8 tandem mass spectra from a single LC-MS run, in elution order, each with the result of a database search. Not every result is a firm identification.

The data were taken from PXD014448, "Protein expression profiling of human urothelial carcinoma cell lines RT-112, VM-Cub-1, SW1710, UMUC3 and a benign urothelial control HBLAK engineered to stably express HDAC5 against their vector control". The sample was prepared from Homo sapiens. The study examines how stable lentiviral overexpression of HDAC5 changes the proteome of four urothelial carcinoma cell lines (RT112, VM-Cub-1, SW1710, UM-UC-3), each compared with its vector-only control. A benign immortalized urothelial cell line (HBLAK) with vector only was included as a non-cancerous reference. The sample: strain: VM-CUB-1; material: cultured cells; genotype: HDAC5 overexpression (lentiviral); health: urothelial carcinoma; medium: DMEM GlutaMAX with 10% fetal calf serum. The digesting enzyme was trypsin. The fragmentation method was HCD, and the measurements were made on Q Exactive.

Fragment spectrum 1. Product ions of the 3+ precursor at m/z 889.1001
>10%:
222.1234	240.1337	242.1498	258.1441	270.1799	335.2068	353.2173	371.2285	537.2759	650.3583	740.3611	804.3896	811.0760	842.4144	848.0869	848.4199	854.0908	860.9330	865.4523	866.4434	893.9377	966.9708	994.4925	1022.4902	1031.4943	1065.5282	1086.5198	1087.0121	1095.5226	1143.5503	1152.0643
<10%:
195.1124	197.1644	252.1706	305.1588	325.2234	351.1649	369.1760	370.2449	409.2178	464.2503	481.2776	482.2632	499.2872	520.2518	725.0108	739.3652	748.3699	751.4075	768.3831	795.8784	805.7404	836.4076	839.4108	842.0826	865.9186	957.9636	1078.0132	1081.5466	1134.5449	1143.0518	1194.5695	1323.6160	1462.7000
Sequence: EKLQEEM[+57.0215]LQREEAENTLQSFR (likely)
Peak identities: 240.1337 is b2-H2O, 258.1441 is b2, 305.1588 is y2-NH3, 353.2173 is b3-H2O, 370.2449 is int KLQ, 371.2285 is b3, 409.2178 is y3, 481.2776 is b4-H2O, 482.2632 is b4-NH3, 499.2872 is b4, 520.2518 is y4-NH3, 537.2759 is y4, 650.3583 is y5, 739.3652 is b6-H2O, 740.3611 is y12^2, 751.4075 is y6, 795.8784 is y13-NH3^2, 804.3896 is y13^2, 836.4076 is b13^2, 848.4199 is y7-NH3, 860.9330 is y14^2, 865.4523 is y7, 994.4925 is y8, 1065.5282 is y9, 1194.5695 is y10, 1323.6160 is y11, 1462.7000 is y12-NH3

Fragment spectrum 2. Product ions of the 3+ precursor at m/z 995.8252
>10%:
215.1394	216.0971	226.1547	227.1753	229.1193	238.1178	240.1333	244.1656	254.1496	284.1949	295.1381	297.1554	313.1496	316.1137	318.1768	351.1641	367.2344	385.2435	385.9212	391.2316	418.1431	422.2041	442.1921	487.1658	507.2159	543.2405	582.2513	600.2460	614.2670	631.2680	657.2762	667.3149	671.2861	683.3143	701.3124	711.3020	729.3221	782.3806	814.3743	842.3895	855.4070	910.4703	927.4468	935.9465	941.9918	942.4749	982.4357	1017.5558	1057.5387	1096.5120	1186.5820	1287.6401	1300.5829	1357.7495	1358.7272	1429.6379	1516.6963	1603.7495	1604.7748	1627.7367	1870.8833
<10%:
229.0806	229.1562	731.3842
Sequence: LLGTPSQETWPGISSNEEFKNYNFPK picked at isotope +2 (probable) / LLGTPSQ[+0.9840]ETWPGISSNEEFKNYNFPK picked at isotope +1 (unlikely)
PTMs: none
Molecular formula: C136H199N33O43
Peak identities, taking the likeliest candidate: 226.1547 is y2-H2O, 227.1753 is b2, 244.1656 is y2, 284.1949 is b3, 295.1381 is int PSQ-H2O, 313.1496 is int PSQ, 367.2344 is b4-H2O, 385.2435 is b4, 391.2316 is y3, 442.1921 is int PSQE, 543.2405 is int PSQET, 782.3806 is y6, 910.4703 is y7, 935.9465 is y16^2, 1057.5387 is y8, 1186.5820 is y9, 1516.6963 is y12, 1870.8833 is y16

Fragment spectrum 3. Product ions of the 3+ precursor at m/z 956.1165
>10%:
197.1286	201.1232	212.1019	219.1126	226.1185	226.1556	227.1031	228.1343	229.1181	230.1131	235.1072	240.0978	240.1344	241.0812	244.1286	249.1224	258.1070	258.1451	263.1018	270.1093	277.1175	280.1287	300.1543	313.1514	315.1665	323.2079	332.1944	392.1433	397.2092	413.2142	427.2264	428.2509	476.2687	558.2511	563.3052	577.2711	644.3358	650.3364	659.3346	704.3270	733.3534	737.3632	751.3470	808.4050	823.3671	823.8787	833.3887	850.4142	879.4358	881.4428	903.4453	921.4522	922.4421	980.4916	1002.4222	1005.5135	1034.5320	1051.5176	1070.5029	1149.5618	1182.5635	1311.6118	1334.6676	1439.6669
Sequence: [+57.0215]-EKLC[+57.0215]YVALDFENEM[+15.9949]ATAASSSSLEK (unlikely) / EK[+57.0215]LC[+57.0215]YVALDFENEM[+15.9949]ATAASSSSLEK (unlikely)
Peak identities, taking the likeliest candidate: 201.1232 is int SL, 212.1019 is int AAS-H2O, 226.1185 is int ATA-H2O, 229.1181 is int LD, 230.1131 is int AAS, 235.1072 is int DF-CO, 244.1286 is int ATA, 249.1224 is int FE-CO, 258.1451 is y2-H2O, 263.1018 is int DF, 277.1175 is int FE, 300.1543 is int ALD, 315.1665 is b2, 392.1433 is int DFE, 428.2509 is b3, 476.2687 is y4, 563.3052 is y5, 650.3364 is y6, 704.3270 is b11-H2O^2, 737.3632 is y7, 751.3470 is b5, 808.4050 is y8, 833.3887 is b6-NH3, 850.4142 is b6, 879.4358 is y9, 903.4453 is b7-H2O, 921.4522 is b7, 980.4916 is y10, 1034.5320 is b8, 1051.5176 is y11, 1149.5618 is b9

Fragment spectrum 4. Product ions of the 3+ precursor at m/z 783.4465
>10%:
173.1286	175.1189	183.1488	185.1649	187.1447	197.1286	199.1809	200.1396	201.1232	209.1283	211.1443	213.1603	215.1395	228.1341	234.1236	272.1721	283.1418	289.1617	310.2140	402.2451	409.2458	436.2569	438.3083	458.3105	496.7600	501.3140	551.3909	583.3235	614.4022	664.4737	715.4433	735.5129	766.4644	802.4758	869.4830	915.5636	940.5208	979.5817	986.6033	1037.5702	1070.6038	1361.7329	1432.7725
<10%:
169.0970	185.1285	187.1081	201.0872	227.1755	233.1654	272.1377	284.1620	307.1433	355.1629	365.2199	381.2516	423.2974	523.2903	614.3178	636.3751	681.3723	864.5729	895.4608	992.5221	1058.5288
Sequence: unidentified

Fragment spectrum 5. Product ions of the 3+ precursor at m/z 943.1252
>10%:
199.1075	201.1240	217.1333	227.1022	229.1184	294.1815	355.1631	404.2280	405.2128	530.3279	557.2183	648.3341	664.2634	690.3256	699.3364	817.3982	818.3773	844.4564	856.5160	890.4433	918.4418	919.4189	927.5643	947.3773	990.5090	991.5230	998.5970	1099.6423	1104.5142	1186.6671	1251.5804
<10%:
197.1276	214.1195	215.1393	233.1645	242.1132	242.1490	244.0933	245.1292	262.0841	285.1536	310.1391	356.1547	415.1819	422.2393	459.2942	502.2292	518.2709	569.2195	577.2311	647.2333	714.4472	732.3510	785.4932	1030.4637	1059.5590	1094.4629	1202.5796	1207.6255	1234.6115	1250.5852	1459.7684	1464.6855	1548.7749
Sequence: SGPFGQLFRPDNFIFGQTGAGN[+0.9840]NWAK (likely) / SGPFGQLFRPDNFIFGQTGAGNN[+0.9840]WAK (unlikely)
Peak identities, taking the likeliest candidate: 201.1240 is y2-NH3, 214.1195 is a3, 242.1132 is b3, 244.0933 is int AGN[+0.9840], 404.2280 is y3, 518.2709 is y4, 690.3256 is y6, 732.3510 is b13^2, 817.3982 is b8-NH3, 818.3773 is y8, 919.4189 is y9, 990.5090 is b9, 1030.4637 is y10-NH3, 1104.5142 is y11, 1202.5796 is b11, 1251.5804 is y12

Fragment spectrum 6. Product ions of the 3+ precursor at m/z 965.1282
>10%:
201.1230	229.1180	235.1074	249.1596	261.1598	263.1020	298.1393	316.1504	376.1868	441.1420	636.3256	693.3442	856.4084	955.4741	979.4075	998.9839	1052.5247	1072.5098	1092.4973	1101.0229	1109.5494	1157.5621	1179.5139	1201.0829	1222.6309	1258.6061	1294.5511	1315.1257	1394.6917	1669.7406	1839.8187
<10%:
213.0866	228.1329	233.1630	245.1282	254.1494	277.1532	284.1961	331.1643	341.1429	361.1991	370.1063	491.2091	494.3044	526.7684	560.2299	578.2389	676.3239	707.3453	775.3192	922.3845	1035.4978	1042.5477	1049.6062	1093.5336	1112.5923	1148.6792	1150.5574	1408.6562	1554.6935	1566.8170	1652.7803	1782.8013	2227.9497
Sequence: DFLDSLGFSTREEGDLGPVYGFQWR picked at isotope +2 (confident)
PTMs: none
Molecular formula: C132H187N33O41
Peak identities: 201.1230 is int SL, 229.1180 is int LD, 233.1630 is int FL-CO, 235.1074 is a2, 245.1282 is y3^2, 254.1494 is int GPV, 261.1598 is int FL, 263.1020 is b2, 298.1393 is int LDS-H2O, 316.1504 is int LDS, 361.1991 is y2, 376.1868 is b3, 491.2091 is b4, 526.7684 is y8^2, 560.2299 is b5-H2O, 578.2389 is b5, 636.3256 is y4, 676.3239 is y5-NH3, 693.3442 is y5, 856.4084 is y6, 955.4741 is y7, 998.9839 is y17^2, 1035.4978 is y8-NH3, 1052.5247 is y8, 1072.5098 is y18^2, 1092.4973 is y19-NH3^2, 1101.0229 is y19^2, 1109.5494 is y9, 1157.5621 is y20^2, 1201.0829 is y21^2, 1222.6309 is y10, 1258.6061 is y22^2, 1315.1257 is y23^2, 1394.6917 is y12, 1554.6935 is b14, 1652.7803 is y14, 1669.7406 is b15, 1782.8013 is b16, 1839.8187 is b17

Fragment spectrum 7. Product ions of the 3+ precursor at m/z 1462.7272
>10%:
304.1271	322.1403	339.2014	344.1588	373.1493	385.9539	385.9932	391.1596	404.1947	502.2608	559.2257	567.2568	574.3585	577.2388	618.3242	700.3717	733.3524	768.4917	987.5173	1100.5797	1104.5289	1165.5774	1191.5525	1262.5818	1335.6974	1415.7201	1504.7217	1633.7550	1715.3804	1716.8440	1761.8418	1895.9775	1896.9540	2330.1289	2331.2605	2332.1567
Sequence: AYSSWPTYPQLYVSGELIGGLDIIKELEASEELDTIC[+57.0215]PK picked at isotope +1 (probable)
PTMs: carbamidomethylation on C37
Molecular formula: C199H306N44O65S
Peak identities: 304.1271 is b3-H2O, 322.1403 is b3, 339.2014 is int PQL, 391.1596 is b4-H2O, 404.1947 is y3, 502.2608 is int YPQL, 577.2388 is b5-H2O, 618.3242 is y5, 733.3524 is y6, 1104.5289 is y9, 1165.5774 is y21^2, 1191.5525 is y10, 1262.5818 is y11, 1504.7217 is y13, 1633.7550 is y14, 1715.3804 is y31^2, 1761.8418 is y15, 1895.9775 is y34^2

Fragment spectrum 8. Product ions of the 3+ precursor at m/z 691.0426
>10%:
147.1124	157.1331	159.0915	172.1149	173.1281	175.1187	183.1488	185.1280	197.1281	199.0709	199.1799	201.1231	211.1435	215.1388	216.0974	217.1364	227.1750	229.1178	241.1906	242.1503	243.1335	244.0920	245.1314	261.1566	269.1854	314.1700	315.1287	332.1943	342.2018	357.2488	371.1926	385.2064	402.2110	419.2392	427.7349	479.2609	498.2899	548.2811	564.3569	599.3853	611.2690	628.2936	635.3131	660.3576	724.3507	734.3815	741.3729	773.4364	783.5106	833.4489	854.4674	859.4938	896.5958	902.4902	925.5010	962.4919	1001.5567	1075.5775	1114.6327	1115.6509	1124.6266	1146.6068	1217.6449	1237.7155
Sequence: [+57.0215]-GEAIEAILAALEVVSEPFR (likely) / GE[+57.0215]AIEAILAALEVVSEPFR (unlikely)
Peak identities, taking the likeliest candidate: 157.1331 is int AI-CO, 175.1187 is y1, 185.1280 is int AI, 199.1799 is int IL-CO, 201.1231 is int EV-CO, 215.1388 is int IE-CO, 216.0974 is a2, 227.1750 is int IL, 229.1178 is int EV, 243.1335 is int IE, 244.0920 is b2, 314.1700 is int EAI, 315.1287 is b3, 342.2018 is int LEV, 385.2064 is int AIEA, 402.2110 is y3-NH3, 419.2392 is y3, 548.2811 is y4, 628.2936 is b6, 635.3131 is y5, 734.3815 is y6, 741.3729 is b7, 833.4489 is y7, 854.4674 is b8, 925.5010 is b9, 962.4919 is y8, 1075.5775 is y9, 1146.6068 is y10, 1217.6449 is y11